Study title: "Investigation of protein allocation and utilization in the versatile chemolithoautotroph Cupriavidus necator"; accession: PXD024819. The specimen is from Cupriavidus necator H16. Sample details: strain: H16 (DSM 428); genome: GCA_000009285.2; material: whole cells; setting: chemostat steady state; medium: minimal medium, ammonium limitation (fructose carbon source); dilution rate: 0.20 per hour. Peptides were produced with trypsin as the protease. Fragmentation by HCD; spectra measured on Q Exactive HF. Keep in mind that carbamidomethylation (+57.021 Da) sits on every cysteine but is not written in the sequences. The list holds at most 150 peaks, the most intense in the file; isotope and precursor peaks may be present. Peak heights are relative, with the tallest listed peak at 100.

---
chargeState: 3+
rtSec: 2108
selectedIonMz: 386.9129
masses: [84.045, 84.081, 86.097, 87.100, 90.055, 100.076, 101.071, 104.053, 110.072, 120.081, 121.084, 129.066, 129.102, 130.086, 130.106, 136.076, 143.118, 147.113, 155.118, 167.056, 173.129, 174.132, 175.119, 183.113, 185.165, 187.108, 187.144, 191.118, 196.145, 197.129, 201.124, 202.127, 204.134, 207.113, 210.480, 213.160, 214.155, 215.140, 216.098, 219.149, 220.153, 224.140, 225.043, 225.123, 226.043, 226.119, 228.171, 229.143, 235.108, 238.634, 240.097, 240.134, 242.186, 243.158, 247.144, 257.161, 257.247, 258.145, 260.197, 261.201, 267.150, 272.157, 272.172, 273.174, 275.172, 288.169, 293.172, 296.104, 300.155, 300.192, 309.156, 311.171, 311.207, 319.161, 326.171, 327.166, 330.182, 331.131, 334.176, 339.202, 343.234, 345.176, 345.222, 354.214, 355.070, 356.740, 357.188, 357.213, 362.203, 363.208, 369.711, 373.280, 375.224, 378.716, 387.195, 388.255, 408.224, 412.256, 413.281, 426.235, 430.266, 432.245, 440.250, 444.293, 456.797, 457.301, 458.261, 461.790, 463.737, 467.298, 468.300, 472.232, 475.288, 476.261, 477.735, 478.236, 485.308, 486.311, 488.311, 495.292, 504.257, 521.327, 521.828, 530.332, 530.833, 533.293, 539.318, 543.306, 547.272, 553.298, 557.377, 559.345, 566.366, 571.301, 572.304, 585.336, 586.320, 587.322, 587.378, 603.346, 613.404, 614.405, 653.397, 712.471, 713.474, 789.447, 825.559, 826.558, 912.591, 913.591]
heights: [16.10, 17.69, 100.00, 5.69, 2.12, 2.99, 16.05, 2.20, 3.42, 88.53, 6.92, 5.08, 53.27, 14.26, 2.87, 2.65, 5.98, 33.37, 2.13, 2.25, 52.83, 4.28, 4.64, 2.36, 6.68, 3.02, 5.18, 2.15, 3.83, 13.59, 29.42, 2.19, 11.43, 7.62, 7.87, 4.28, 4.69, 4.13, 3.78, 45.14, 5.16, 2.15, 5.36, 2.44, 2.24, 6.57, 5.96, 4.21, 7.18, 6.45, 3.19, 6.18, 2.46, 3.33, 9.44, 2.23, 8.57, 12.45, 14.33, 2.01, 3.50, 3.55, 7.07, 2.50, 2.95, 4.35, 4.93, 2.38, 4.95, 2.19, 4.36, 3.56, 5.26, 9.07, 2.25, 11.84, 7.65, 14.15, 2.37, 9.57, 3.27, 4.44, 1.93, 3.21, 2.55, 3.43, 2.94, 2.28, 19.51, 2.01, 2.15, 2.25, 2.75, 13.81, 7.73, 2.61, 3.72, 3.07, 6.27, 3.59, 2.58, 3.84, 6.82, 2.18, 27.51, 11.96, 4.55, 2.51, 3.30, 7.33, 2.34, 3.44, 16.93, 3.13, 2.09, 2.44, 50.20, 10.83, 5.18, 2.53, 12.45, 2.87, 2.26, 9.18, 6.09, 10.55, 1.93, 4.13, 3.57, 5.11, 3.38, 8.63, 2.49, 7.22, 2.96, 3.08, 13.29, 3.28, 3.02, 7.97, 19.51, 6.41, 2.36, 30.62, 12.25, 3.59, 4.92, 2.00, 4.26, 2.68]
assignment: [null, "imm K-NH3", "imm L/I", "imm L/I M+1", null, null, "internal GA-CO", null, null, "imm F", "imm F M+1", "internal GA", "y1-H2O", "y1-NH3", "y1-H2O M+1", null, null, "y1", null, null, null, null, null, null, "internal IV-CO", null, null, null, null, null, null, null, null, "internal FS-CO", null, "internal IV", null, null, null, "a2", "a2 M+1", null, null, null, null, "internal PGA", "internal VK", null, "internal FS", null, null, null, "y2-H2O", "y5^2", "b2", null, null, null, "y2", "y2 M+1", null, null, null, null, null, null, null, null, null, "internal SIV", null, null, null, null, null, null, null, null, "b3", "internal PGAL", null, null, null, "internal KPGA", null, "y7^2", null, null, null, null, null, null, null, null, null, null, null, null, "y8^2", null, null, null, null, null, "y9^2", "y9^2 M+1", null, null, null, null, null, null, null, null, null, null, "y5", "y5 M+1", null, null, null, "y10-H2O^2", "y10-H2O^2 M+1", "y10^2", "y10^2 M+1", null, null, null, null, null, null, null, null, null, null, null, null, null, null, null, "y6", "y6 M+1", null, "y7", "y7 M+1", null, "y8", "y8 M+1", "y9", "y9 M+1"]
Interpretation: VFSIVKPGALK, probability 99%
Modified residues: none
Chemical formula: C56H95N13O13
Mass error: -0.3 ppm
Bond coverage: 8 of 10
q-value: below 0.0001
From protein: Uridylate kinase (pyrH, Q0KA18)
Protein positions: 212-222
Residues whose order the peaks leave open: P7-A9
Probable second peptide in the scan: LSGLSVQISQK/3 at m/z 387.23, with b2 (201.124); b3 (258.145); y2 (275.172); y3 (362.203); b5 (458.261); y4 (475.288); y5 (603.346); y7 (789.447)